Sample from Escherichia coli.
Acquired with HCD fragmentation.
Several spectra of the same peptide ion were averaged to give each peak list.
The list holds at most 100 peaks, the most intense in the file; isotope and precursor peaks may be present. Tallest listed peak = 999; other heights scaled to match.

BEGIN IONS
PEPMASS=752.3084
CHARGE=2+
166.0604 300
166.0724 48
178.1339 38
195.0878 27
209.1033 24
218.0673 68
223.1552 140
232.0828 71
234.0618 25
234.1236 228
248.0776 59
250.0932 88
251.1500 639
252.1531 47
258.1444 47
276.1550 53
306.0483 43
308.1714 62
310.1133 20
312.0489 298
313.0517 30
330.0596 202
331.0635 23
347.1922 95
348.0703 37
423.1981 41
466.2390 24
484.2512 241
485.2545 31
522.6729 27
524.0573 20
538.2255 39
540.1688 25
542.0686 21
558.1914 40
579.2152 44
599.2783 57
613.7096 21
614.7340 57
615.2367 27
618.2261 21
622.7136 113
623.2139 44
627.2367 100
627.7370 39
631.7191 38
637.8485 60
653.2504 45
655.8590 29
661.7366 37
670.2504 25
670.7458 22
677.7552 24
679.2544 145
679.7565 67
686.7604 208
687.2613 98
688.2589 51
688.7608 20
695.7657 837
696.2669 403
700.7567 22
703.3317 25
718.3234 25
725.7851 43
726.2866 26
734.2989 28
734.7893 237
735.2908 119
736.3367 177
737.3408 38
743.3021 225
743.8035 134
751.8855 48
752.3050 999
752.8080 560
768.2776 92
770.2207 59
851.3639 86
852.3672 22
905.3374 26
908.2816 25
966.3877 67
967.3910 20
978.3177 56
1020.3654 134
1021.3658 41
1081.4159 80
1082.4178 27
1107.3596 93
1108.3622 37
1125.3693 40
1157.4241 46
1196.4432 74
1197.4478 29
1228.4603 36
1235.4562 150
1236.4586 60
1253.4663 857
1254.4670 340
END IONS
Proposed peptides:
- IHGDDDDHDHAEK | 99%
Modified residues: none; Chemical formula: C60H86N20O26; Monoisotopic mass: 1502.6022 Da; Intensity explained: 73%; Bonds covered: 12 of 12; Protein match: High-affinity zinc uptake system protein ZnuA (znuA, P39172)
Peak labels: 276.1550 [y2], 347.1922 [y3], 484.2512 [y4], 599.2783 [y5], 736.3367 [y6], 851.3639 [y7], 966.3877 [y8], 1081.4159 [y9], 1196.4432 [y10], 1253.4663 [y11], 627.2367 [y11(2+)], 695.7657 [y12(2+)], 251.1500 [b2], 308.1714 [b3], 423.1981 [b4], 538.2255 [b5], 653.2504 [b6], 768.2776 [b7], 905.3374 [b8], 1020.3654 [b9], 1157.4241 [b10], 579.2152 [b10(2+)], 1228.4603 [b11], 614.7340 [b11(2+)], 679.2544 [b12(2+)], 258.1444 [y2-H2O], 466.2390 [y4-H2O], 718.3234 [y6-H2O], 1235.4562 [y11-H2O], 618.2261 [y11-H2O(2+)], 686.7604 [y12-H2O(2+)], 670.2504 [b12-H2O(2+)], 223.1552 [a2], 743.3021 [prec-H2O(2+)], 752.3050 [prec(2+)], 195.0878 [internal HG], 209.1033 [internal HA], 310.1133 [internal HGD], 252.1531 [b2 M+1], 485.2545 [y4 M+1], 615.2367 [b11(2+) M+1], 627.7370 [y11(2+) M+1], 670.7458 [b12-H2O(2+) M+1], 679.7565 [b12(2+) M+1], 687.2613 [y12-H2O(2+) M+1], 696.2669 [y12(2+) M+1], 737.3408 [y6 M+1], 743.8035 [prec-H2O(2+) M+1], 752.8080 [prec(2+) M+1], 852.3672 [y7 M+1], 967.3910 [y8 M+1], 1021.3658 [b9 M+1], 1082.4178 [y9 M+1], 1197.4478 [y10 M+1], 1236.4586 [y11-H2O M+1], 1254.4670 [y11 M+1]